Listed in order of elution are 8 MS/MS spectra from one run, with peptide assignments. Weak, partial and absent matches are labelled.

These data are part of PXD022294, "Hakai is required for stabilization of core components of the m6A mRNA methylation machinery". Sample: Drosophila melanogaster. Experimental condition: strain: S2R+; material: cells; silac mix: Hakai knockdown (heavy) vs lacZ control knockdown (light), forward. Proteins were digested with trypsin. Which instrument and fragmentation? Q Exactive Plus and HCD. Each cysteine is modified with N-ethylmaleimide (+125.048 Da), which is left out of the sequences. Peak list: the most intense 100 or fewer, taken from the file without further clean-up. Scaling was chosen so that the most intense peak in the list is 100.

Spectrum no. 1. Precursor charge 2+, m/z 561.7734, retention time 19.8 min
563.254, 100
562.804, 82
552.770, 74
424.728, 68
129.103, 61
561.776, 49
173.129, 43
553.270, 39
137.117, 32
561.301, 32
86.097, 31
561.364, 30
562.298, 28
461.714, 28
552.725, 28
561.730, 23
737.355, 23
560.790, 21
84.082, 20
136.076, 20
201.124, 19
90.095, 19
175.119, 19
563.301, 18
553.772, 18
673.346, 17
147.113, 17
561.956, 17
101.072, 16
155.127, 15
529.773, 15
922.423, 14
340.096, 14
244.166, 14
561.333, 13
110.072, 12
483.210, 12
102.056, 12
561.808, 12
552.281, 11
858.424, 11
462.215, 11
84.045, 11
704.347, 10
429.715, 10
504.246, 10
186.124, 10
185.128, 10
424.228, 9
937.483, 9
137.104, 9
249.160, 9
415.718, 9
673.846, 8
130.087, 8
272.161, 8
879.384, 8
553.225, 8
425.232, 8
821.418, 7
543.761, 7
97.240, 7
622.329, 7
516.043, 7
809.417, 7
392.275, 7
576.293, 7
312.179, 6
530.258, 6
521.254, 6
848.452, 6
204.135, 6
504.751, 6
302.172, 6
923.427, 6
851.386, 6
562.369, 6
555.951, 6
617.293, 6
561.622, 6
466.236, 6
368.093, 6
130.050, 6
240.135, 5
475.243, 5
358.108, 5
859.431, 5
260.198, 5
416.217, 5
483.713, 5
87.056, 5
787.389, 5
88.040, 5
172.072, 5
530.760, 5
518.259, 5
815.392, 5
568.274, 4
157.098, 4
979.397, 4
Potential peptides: {"SIAM[+15.9949]QTYHR": "99%"}
Modifications: oxidation on M4; Elemental formula: C47H75N15O15S; Precursor error: +3.1 ppm; Cleavages seen: 8 of 8
Annotation: 552.770 (precursor-H2O++), 561.776 (precursor++), 173.129 (a2+), 553.270 (precursor-H2O++ isotope), 86.097 (imm L/I), 461.714 (y7++), 136.076 (imm Y), 201.124 (b2+), 175.119 (y1+), 553.772 (precursor-H2O++ 2nd isotope), 101.072 (imm Q), 529.773 (precursor-CH4SO++), 922.423 (y7+), 244.166 (a3+), 110.072 (imm H), 858.424 (y7-CH4SO+), 462.215 (y7++ isotope), 84.045 (imm Q-NH3), 704.347 (y5+), 429.715 (y7-CH4SO++), 272.161 (b3+), 576.293 (y4+), 312.179 (y2+), 923.427 (y7+ isotope), 851.386 (y6+), 475.243 (y3+), 859.431 (y7-CH4SO+ isotope), 787.389 (y6-CH4SO+), 518.259 (y8++)

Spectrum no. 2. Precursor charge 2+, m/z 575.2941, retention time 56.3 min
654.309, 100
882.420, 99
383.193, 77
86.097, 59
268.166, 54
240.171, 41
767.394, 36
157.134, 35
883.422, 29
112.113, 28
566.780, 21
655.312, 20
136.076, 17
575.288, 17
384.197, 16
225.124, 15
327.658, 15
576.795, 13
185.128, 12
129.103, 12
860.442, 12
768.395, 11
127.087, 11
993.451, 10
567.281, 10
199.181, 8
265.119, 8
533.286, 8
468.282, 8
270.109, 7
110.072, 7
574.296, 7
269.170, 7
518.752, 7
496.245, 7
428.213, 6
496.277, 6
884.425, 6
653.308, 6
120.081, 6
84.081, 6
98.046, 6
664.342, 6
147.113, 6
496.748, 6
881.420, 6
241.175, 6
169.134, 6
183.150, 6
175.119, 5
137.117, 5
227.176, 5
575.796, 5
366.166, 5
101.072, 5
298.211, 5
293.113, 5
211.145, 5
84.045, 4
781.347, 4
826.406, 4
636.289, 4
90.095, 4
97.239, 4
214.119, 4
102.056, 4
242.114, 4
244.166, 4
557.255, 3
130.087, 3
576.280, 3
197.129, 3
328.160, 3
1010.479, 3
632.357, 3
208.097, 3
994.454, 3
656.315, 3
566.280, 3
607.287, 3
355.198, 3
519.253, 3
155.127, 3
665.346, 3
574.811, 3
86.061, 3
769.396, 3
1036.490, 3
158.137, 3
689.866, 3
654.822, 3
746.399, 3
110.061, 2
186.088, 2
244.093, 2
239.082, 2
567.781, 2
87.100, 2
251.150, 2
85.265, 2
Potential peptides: {"IGPEEQTTFK": "60%"}
Annotation: 654.309 (b6+), 882.420 (y7+), 86.097 (imm L/I), 268.166 (b3+), 240.171 (a3+), 883.422 (y7+ isotope), 566.780 (precursor-NH3++), 655.312 (b6+ isotope), 129.103 (y1-H2O+), 567.281 (precursor-NH3++ isotope), 269.170 (b3+ isotope), 518.752 (y9++), 496.277 (y4+), 884.425 (y7+ 2nd isotope), 120.081 (imm F), 84.081 (imm K-NH3), 147.113 (y1+), 241.175 (a3+ isotope), 101.072 (imm Q), 84.045 (imm E-H2O), 102.056 (imm E), 130.087 (y1-NH3+), 656.315 (b6+ 2nd isotope), 519.253 (y9++ isotope), 1036.490 (y9+), 567.781 (precursor-NH3++ 2nd isotope), 87.100 (imm L/I isotope)

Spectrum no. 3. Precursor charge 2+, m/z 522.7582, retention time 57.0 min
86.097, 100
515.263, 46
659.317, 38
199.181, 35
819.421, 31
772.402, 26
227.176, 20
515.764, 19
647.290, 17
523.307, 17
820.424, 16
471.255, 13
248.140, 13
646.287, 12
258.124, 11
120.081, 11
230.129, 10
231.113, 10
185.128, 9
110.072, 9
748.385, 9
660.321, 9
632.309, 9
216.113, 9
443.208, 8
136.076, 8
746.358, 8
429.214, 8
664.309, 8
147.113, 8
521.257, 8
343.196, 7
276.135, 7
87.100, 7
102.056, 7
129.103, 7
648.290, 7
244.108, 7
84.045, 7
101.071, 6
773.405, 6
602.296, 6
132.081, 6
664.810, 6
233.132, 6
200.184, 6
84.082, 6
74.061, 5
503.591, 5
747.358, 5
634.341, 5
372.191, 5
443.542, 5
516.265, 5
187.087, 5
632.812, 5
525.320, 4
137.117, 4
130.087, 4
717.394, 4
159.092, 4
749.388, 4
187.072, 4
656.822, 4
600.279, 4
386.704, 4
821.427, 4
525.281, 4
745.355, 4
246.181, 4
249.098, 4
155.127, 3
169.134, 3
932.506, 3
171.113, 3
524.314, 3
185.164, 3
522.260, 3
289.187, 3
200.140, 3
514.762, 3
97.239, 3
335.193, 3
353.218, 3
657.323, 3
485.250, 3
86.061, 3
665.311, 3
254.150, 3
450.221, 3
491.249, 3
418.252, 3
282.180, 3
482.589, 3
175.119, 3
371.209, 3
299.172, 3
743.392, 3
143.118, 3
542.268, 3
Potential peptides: {"EGLVCEAAK": "99%"}
Modifications: only the fixed ones; Elemental formula: C44H73N11O16S; Precursor error: +5.8 ppm; Cleavages seen: 5 of 8
Annotation: 86.097 (imm L/I), 646.287 (y5+), 147.113 (y1+), 87.100 (imm L/I isotope), 102.056 (a1+), 129.103 (y1-H2O+), 84.045 (imm E-H2O), 84.082 (imm K-NH3), 130.087 (y1-NH3+), 187.072 (b2+), 745.355 (y6+), 289.187 (y3+), 200.140 (y2-H2O+)
Likely also present: LLANIADTSK (2+, m/z 523.30): 227.176 (b2+), 335.193 (y3+), 450.221 (y4+), 521.257 (y5+), 634.341 (y6+), 748.385 (y7+), 819.421 (y8+), 932.506 (y9+)

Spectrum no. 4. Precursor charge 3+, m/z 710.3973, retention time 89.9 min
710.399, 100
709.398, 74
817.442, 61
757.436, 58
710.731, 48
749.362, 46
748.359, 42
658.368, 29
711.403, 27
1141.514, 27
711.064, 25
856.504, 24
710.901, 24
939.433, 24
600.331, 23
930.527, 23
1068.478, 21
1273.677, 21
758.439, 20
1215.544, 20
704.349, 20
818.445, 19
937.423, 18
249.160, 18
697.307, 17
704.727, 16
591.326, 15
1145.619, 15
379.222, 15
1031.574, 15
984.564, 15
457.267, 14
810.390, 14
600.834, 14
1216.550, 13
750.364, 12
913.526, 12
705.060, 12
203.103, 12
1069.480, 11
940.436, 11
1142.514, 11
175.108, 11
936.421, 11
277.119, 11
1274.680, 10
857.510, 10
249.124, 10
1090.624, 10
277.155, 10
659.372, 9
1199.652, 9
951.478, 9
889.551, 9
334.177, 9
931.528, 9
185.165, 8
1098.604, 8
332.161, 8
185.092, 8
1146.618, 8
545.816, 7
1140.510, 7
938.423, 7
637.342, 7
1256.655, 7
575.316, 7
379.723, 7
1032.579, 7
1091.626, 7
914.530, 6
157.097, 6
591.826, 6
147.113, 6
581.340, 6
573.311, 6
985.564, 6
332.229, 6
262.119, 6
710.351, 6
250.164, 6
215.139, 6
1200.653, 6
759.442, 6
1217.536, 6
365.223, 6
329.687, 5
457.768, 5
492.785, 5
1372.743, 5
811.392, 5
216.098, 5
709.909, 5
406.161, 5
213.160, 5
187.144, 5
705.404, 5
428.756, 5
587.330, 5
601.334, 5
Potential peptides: {"SRVPFAVVGANTIIEQDGKK": "99%"}
Modifications: none; Elemental formula: C94H157N27O29; Precursor error: +2.8 ppm; Cleavages seen: 12 of 19
Annotation: 710.399 (precursor+++), 817.442 (y7+), 757.436 (b7+), 710.731 (precursor+++ isotope), 658.368 (b6+), 711.403 (precursor+++ 3rd isotope), 711.064 (precursor+++ 2nd isotope), 856.504 (b8+), 600.331 (b12++), 930.527 (y8+), 1273.677 (y12+), 758.439 (b7+ isotope), 818.445 (y7+ isotope), 704.727 (precursor-NH3+++), 591.326 (b12-H2O++), 1145.619 (y10+), 379.222 (b7++), 1031.574 (y9+), 984.564 (b10+), 457.267 (b9++), 600.834 (b12++ isotope), 913.526 (b9+), 705.060 (precursor-NH3+++ isotope), 1274.680 (y12+ isotope), 857.510 (b8+ isotope), 659.372 (b6+ isotope), 1199.652 (b12+), 931.528 (y8+ isotope), 1098.604 (b11+), 1146.618 (y10+ isotope), 637.342 (y12++), 1256.655 (y12-NH3+), 575.316 (y5+), 379.723 (b7++ isotope), 1032.579 (y9+ isotope), 914.530 (b9+ isotope), 157.097 (int VG), 591.826 (b12-H2O++ isotope), 147.113 (y1+), 573.311 (y10++), 985.564 (b10+ isotope), 332.229 (y3+), 215.139 (int TI), 1200.653 (b12+ isotope), 759.442 (b7+ 2nd isotope), 329.687 (b6++), 457.768 (b9++ isotope), 492.785 (b10++), 1372.743 (y13+), 216.098 (int NT), 187.144 (int TI-CO), 428.756 (b8++), 587.330 (b5+), 601.334 (b12++ 2nd isotope)
Likely also present: YLGFGMPSTSGSGR (2+, m/z 708.83): 277.155 (b2+), 334.177 (b3+), 748.359 (y8+), 936.421 (y10+), 1140.510 (y12+)

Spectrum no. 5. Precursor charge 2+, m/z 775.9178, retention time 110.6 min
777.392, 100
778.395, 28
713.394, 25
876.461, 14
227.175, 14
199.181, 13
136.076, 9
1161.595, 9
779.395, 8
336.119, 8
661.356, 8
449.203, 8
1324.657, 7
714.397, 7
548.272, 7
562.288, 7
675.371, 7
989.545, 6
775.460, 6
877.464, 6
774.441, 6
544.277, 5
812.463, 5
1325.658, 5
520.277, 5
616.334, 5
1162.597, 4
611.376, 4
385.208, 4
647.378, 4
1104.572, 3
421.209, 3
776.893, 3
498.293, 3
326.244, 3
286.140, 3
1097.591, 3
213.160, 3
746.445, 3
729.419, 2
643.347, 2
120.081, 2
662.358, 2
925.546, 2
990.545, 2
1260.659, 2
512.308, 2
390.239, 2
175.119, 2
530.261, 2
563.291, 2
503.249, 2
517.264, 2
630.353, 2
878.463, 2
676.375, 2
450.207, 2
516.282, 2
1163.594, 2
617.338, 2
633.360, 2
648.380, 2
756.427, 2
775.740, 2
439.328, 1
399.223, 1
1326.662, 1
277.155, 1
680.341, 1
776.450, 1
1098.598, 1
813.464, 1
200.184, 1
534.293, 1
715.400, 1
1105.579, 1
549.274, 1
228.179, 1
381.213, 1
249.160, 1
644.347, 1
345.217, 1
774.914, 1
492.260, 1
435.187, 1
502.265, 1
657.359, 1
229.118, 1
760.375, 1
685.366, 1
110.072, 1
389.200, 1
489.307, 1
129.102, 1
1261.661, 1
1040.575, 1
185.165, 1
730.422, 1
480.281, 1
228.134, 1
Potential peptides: {"LLYGDLVPTSGM[+15.9949]IR": "99%"}
Modifications: oxidation on M12; Elemental formula: C69H115N17O21S; Precursor error: +2.3 ppm; Cleavages seen: 9 of 13
Annotation: 713.394 (y7-CH4SO+), 876.461 (y8+), 227.175 (b2+), 199.181 (a2+), 136.076 (imm Y), 1161.595 (y11+), 336.119 (int YGD), 449.203 (int LYGD), 1324.657 (y12+), 714.397 (y7-CH4SO+ isotope), 562.288 (b5+), 675.371 (b6+), 989.545 (y9+), 877.464 (y8+ isotope), 544.277 (b5-H2O+), 812.463 (y8-CH4SO+), 1325.658 (y12+ isotope), 1162.597 (y11+ isotope), 385.208 (int GDLV), 647.378 (a6+), 1104.572 (y10+), 286.140 (int GDL), 1097.591 (y11-CH4SO+), 925.546 (y9-CH4SO+), 990.545 (y9+ isotope), 1260.659 (y12-CH4SO+), 390.239 (b3+), 175.119 (y1+), 563.291 (b5+ isotope), 878.463 (y8+ 2nd isotope), 676.375 (b6+ isotope), 450.207 (int LYGD isotope), 1163.594 (y11+ 2nd isotope), 648.380 (a6+ isotope), 756.427 (b7-H2O+), 1326.662 (y12+ 2nd isotope), 680.341 (y6+), 1098.598 (y11-CH4SO+ isotope), 813.464 (y8-CH4SO+ isotope), 200.184 (a2+ isotope), 534.293 (a5+), 715.400 (y7-CH4SO+ 2nd isotope), 1105.579 (y10+ isotope), 228.179 (b2+ isotope), 492.260 (y4+), 657.359 (b6-H2O+), 389.200 (y7++), 1261.661 (y12-CH4SO+ isotope), 1040.575 (y10-CH4SO+)

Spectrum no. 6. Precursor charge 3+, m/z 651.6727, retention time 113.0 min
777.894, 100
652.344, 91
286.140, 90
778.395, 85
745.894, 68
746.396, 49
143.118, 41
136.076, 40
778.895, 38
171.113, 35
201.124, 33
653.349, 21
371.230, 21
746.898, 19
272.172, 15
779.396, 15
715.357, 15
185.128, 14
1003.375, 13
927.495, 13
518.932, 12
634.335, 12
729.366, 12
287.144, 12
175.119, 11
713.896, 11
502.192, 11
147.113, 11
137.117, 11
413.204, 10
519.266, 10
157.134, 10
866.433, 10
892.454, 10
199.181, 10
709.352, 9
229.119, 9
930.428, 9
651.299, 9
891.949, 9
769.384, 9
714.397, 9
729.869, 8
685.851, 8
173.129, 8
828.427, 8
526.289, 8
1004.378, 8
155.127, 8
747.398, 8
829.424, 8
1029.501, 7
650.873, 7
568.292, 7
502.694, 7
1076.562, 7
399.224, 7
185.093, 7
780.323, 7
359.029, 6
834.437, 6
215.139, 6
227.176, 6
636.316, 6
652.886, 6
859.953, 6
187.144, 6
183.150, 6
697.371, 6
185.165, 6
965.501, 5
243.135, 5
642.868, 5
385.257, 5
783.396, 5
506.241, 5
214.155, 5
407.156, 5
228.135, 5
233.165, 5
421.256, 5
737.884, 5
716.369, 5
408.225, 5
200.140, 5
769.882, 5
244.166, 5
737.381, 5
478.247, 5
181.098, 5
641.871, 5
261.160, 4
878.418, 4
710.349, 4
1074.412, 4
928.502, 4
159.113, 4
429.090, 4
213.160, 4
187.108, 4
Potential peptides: {"GLDIPSVELVM[+15.9949]NHM[+15.9949]LPR": "99%"}
Modifications: oxidation on M11 and oxidation on M14; Elemental formula: C84H141N23O26S2; Precursor error: +5.3 ppm; Cleavages seen: 12 of 16
Annotation: 777.894 (y13++), 286.140 (b3+), 778.395 (y13++ isotope), 745.894 (y13-CH4SO++), 746.396 (y13-CH4SO++ isotope), 143.118 (a2+), 778.895 (y13++ 2nd isotope), 171.113 (b2+), 371.230 (a4+), 746.898 (y13-CH4SO++ 2nd isotope), 272.172 (y2+), 779.396 (y13++ 3rd isotope), 729.366 (y12++), 287.144 (b3+ isotope), 175.119 (y1+), 413.204 (int DIPS), 866.433 (y7-CH4SO+), 892.454 (y15++ isotope), 930.428 (y7+), 891.949 (y15++), 769.384 (y13-NH3++), 729.869 (y12++ isotope), 685.851 (y11++), 526.289 (int PSVEL), 747.398 (y13-CH4SO++ 3rd isotope), 1029.501 (y8+), 399.224 (b4+), 834.437 (y14++), 636.316 (y10++), 859.953 (y15-CH4SO++), 697.371 (y12-CH4SO++), 965.501 (y8-CH4SO+), 385.257 (y3+), 783.396 (y6+), 769.882 (y13-NH3++ isotope)

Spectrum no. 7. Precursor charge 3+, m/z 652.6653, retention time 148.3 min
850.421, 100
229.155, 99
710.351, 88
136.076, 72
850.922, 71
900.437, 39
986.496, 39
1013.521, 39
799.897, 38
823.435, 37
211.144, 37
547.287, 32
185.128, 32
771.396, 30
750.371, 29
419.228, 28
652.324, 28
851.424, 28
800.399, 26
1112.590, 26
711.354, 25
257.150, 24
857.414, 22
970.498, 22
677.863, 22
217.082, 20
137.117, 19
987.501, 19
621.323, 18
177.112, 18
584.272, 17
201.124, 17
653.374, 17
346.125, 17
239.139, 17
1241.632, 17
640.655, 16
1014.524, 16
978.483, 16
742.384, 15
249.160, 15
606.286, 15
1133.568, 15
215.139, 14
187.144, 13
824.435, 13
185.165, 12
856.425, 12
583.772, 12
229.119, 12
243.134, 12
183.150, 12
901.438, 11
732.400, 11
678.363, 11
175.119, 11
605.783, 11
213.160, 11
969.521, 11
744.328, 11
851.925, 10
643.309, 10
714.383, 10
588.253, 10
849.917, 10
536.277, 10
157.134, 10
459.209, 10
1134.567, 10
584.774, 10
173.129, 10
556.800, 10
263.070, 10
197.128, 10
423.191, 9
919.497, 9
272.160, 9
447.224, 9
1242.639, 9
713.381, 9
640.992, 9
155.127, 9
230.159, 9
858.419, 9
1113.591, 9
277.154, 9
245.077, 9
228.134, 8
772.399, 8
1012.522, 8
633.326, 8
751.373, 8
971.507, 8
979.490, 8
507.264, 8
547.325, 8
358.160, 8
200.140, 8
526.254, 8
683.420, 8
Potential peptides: {"QLVEYVVM[+15.9949]DIDVIM[+15.9949]EK": "90%"}
Modifications: oxidation on M8 and oxidation on M14; Elemental formula: C86H142N18O29S2; Precursor error: +5.6 ppm; Cleavages seen: 5 of 15
Annotation: 136.076 (imm Y), 750.371 (y6+), 978.483 (precursor++), 732.400 (b6+), 714.383 (b6-H2O+), 536.277 (y4+), 423.191 (y3+), 633.326 (b5+), 751.373 (y6+ isotope)

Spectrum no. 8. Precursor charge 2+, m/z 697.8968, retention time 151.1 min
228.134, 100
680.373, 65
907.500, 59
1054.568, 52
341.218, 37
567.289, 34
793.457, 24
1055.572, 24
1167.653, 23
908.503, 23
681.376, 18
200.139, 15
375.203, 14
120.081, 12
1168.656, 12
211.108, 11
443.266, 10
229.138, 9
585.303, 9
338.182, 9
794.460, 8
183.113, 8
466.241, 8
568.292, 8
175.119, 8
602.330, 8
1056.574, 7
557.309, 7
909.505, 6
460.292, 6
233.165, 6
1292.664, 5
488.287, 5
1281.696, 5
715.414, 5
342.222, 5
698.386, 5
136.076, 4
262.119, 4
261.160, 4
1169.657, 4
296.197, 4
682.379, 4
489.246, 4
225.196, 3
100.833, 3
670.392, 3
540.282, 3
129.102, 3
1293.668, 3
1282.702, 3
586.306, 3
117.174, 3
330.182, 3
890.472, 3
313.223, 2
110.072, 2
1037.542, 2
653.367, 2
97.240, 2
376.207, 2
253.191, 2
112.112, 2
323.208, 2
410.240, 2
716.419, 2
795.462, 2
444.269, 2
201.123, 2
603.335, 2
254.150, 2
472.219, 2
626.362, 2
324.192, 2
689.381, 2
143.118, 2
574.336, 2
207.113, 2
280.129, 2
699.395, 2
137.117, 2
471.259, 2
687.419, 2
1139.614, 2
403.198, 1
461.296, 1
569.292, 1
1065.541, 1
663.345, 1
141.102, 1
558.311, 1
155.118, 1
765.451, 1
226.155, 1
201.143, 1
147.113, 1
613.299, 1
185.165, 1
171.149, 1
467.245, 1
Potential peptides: {"INLFNIITQYR": "99%"}
Modifications: none; Elemental formula: C65H103N17O17; Precursor error: +5.2 ppm; Cleavages seen: 10 of 10
Annotation: 228.134 (b2+), 680.373 (y5+), 907.500 (y7+), 1054.568 (y8+), 341.218 (b3+), 567.289 (y4+), 793.457 (y6+), 1055.572 (y8+ isotope), 1167.653 (y9+), 908.503 (y7+ isotope), 681.376 (y5+ isotope), 200.139 (a2+), 375.203 (int NLF), 120.081 (imm F), 1168.656 (y9+ isotope), 211.108 (b2-NH3+), 229.138 (b2+ isotope), 585.303 (b5-NH3+), 338.182 (y2+), 794.460 (y6+ isotope), 466.241 (y3+), 568.292 (y4+ isotope), 175.119 (y1+), 602.330 (b5+), 1056.574 (y8+ 2nd isotope), 909.505 (y7+ 2nd isotope), 460.292 (a4+), 233.165 (int LF-CO), 488.287 (b4+), 1281.696 (y10+), 715.414 (b6+), 342.222 (b3+ isotope), 136.076 (imm Y), 262.119 (int FN), 261.160 (int LF), 1169.657 (y9+ 2nd isotope), 682.379 (y5+ 2nd isotope), 489.246 (int NLFN), 1282.702 (y10+ isotope), 586.306 (b5-NH3+ isotope), 890.472 (y7-NH3+), 313.223 (a3+), 1037.542 (y8-NH3+), 376.207 (int NLF isotope), 323.208 (b3-H2O+), 716.419 (b6+ isotope), 795.462 (y6+ 2nd isotope), 603.335 (b5+ isotope), 324.192 (b3-NH3+), 689.381 (precursor-NH3++), 574.336 (a5+), 471.259 (b4-NH3+), 687.419 (a6+), 461.296 (a4+ isotope), 569.292 (y4+ 2nd isotope), 663.345 (y5-NH3+), 201.143 (a2+ isotope), 467.245 (y3+ isotope)